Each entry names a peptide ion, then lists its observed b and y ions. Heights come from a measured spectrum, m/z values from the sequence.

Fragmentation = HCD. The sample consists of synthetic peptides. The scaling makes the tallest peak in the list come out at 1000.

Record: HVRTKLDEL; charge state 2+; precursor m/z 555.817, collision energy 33
979.532 | 68 (b8)
973.568 | 214 (y8)
874.499 | 236 (y7)
850.489 | 319 (b7)
735.462 | 181 (b6)
622.378 | 145 (b5)
490.270 | 1000 (b8(2+))
425.748 | 829 (b7(2+))
368.235 | 131 (b6(2+))
311.693 | 75 (b5(2+))
237.135 | 137 (b2)
132.102 | 69 (y1)

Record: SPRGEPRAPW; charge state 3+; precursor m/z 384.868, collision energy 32
812.405 | 12 (y7)
780.411 | 5 (b7)
626.341 | 188 (y5)
624.310 | 12 (b6)
533.283 | 139 (y9(2+))
529.288 | 34 (y4)
527.257 | 377 (b5)
484.757 | 24 (y8(2+))
474.754 | 42 (b9(2+))
426.228 | 248 (b8(2+))
398.215 | 33 (b4)
390.709 | 1000 (b7(2+))
373.187 | 30 (y3)
341.193 | 27 (b3)
313.674 | 14 (y5(2+))
312.659 | 11 (b6(2+))
302.150 | 101 (y2)
264.132 | 25 (b5(2+))
205.097 | 35 (y1)
185.092 | 7 (b2)
171.100 | 5 (b3(2+))

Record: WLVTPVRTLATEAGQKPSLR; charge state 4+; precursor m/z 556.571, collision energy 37
1371.759 | 19 (y13)
1157.627 | 24 (y11)
1086.590 | 44 (y10)
985.543 | 61 (y9)
968.536 | 27 (b18(2+))
962.552 | 32 (y18(2+))
913.018 | 270 (y17(2+))
862.494 | 566 (y16(2+))
856.500 | 212 (y8)
813.968 | 35 (y15(2+))
785.463 | 285 (y7)
728.441 | 90 (y6)
686.383 | 20 (y13(2+))
679.732 | 89 (y19(3+))
642.037 | 113 (y18(3+))
609.015 | 182 (y17(3+))
600.383 | 249 (y5)
579.317 | 20 (y11(2+))
575.332 | 202 (y16(3+))
543.799 | 33 (y10(2+))
472.288 | 1000 (y4)
428.754 | 215 (y8(2+))
399.239 | 28 (b3)
393.235 | 104 (y7(2+))
375.235 | 46 (y3)
300.695 | 48 (y5(2+))
300.171 | 184 (b2)
288.203 | 21 (y2)
236.648 | 33 (y4(2+))
175.119 | 152 (y1)

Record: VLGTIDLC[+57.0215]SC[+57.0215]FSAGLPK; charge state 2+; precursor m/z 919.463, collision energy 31
1625.766 | 74 (y15)
1467.697 | 188 (y13)
1354.613 | 559 (y12)
1239.586 | 276 (y11)
1126.502 | 709 (y10)
966.471 | 448 (y9)
879.439 | 214 (y8)
719.409 | 169 (y7)
599.340 | 82 (b6)
572.340 | 101 (y6)
485.308 | 90 (y5)
414.271 | 256 (y4)
371.229 | 220 (b4)
357.250 | 81 (y3)
270.181 | 200 (b3)
244.166 | 1000 (y2)
213.160 | 394 (b2)
147.113 | 251 (y1)

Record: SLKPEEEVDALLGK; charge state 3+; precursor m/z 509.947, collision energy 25
1098.531 | 29 (b10)
1027.494 | 17 (b9)
912.467 | 40 (b8)
844.477 | 84 (y8)
813.399 | 651 (b7)
720.901 | 38 (y13(2+))
715.435 | 328 (y7)
684.356 | 211 (b6)
664.359 | 466 (y12(2+))
616.366 | 1000 (y6)
600.311 | 58 (y11(2+))
555.314 | 88 (b5)
549.769 | 26 (b10(2+))
514.251 | 72 (b9(2+))
501.340 | 207 (y5)
456.737 | 49 (b8(2+))
430.302 | 147 (y4)
407.203 | 281 (b7(2+))
358.221 | 152 (y7(2+))
342.682 | 87 (b6(2+))
329.218 | 22 (b3)
317.218 | 175 (y3)
308.687 | 54 (y6(2+))
251.173 | 14 (y5(2+))
204.134 | 156 (y2)
201.123 | 242 (b2)
159.113 | 14 (y3(2+))
147.113 | 49 (y1)

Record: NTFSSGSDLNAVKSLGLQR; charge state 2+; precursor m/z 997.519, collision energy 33
1631.871 | 254 (y16)
1544.839 | 241 (y15)
1457.807 | 407 (y14)
1400.786 | 170 (y13)
1313.754 | 212 (y12)
1198.727 | 439 (y11)
1085.643 | 609 (y10)
971.600 | 461 (y9)
940.497 | 56 (y18(2+))
900.562 | 378 (y8)
889.973 | 457 (y17(2+))
816.439 | 318 (y16(2+))
801.494 | 826 (y7)
772.923 | 217 (y15(2+))
729.407 | 205 (y14(2+))
700.896 | 57 (y13(2+))
673.399 | 1000 (y6)
599.867 | 50 (y11(2+))
586.367 | 255 (y5)
473.283 | 453 (y4)
450.198 | 151 (b4)
416.262 | 59 (y3)
363.166 | 201 (b3)
303.178 | 99 (y2)
216.098 | 502 (b2)
175.119 | 317 (y1)

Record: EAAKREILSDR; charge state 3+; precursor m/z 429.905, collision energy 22
579.833 | 177 (y10(2+))
557.299 | 257 (b10(2+))
544.315 | 1000 (y9(2+))
508.796 | 193 (y8(2+))
490.262 | 273 (y4)
444.749 | 143 (y7(2+))
377.178 | 223 (y3)
201.087 | 75 (b2)
175.119 | 287 (y1)

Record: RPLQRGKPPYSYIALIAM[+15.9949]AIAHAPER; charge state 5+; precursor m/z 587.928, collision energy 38
864.469 | 487 (y8)
814.457 | 412 (b14(2+))
793.432 | 542 (y7)
778.938 | 330 (b13(2+))
722.396 | 920 (b12(2+))
691.387 | 286 (b18(3+))
690.377 | 369 (y13(2+))
680.347 | 1000 (y6)
654.858 | 174 (y12(2+))
640.865 | 374 (b11(2+))
609.310 | 691 (y5)
598.316 | 428 (y11(2+))
597.349 | 144 (b10(2+))
541.774 | 585 (y10(2+))
506.256 | 224 (y9(2+))
481.933 | 149 (b12(3+))
472.251 | 588 (y4)
418.764 | 107 (b7(2+))
401.214 | 616 (y3)
397.219 | 131 (y7(2+))
305.159 | 255 (y5(2+))
175.119 | 769 (y1)

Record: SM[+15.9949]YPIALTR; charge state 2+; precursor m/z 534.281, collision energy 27
980.523 | 1 (y8)
833.488 | 459 (y7)
792.396 | 4 (b7)
679.312 | 7 (b6)
670.425 | 880 (y6)
608.275 | 6 (b5)
573.372 | 61 (y5)
495.191 | 7 (b4)
490.765 | 18 (y8(2+))
460.288 | 91 (y4)
417.248 | 166 (y7(2+))
398.138 | 224 (b3)
389.251 | 45 (y3)
335.716 | 124 (y6(2+))
287.190 | 2 (y5(2+))
276.167 | 45 (y2)
235.075 | 1000 (b2)
175.119 | 24 (y1)

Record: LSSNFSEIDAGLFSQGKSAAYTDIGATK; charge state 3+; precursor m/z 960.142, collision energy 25
1497.754 | 167 (y15)
1339.651 | 163 (y26(2+))
1282.664 | 262 (y13)
1239.113 | 256 (y24(2+))
1225.642 | 165 (y12)
1165.579 | 1000 (y23(2+))
1122.063 | 320 (y22(2+))
1121.511 | 108 (b11)
1097.547 | 356 (y11)
1057.542 | 382 (y21(2+))
1010.515 | 107 (y10)
1001.000 | 769 (y20(2+))
943.486 | 462 (y19(2+))
939.478 | 346 (y9)
907.968 | 317 (y18(2+))
878.425 | 91 (b8)
868.441 | 314 (y8)
822.915 | 230 (y16(2+))
765.341 | 94 (b7)
749.381 | 238 (y15(2+))
705.378 | 299 (y7)
641.836 | 92 (y13(2+))
636.299 | 136 (b6)
604.330 | 116 (y6)
549.277 | 394 (y11(2+))
549.267 | 394 (b5)
489.303 | 490 (y5)
402.198 | 182 (b4)
376.219 | 343 (y4)
319.198 | 114 (y3)
248.160 | 162 (y2)
201.123 | 386 (b2)
147.113 | 150 (y1)

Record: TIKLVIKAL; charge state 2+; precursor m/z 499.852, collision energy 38
784.565 | 184 (y7)
668.471 | 191 (b6)
656.471 | 200 (y6)
555.386 | 285 (b5)
543.386 | 201 (y5)
456.318 | 361 (b4)
444.318 | 231 (y4)
392.786 | 127 (y7(2+))
343.234 | 115 (b3)
331.234 | 620 (y3)
215.139 | 263 (b2)
203.139 | 318 (y2)
132.102 | 1000 (y1)